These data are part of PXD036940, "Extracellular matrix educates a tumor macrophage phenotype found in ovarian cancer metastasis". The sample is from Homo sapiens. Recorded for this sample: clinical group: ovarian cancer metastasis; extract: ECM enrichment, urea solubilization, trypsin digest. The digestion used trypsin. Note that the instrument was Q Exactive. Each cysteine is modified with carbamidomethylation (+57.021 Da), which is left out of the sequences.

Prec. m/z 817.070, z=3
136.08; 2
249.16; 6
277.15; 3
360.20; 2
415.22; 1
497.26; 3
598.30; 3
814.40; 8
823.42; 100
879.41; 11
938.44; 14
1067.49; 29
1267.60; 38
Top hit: LYETALLSSGFSLEDPQTHANR
Assignment confidence: good, 90%
PTMs: none
Monoisotopic mass: 2448.1921 Da
Intensity explained: 92%
Backbone bonds with an ion: 8 of 21
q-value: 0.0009
Protein: Heat shock protein HSP 90-alpha (HSP90AA1, P07900)
Protein positions: 666-687
Taxon: Homo sapiens
Neutral mass: 2448.188 Da
Cleavage: one end was not made by the enzyme
Order not fixed by the main ion series: L1-Y2, E3-F11, S12-L13, P16-Q17, A20-R22
Fragment matches: {"136.08": "imm Y", "249.16": "a2", "277.15": "b2", "360.20": "y3", "415.22": "int ETAL", "497.26": "y4", "598.30": "y5", "823.42": "y7", "938.44": "y8", "1067.49": "y9", "1267.60": "y11"}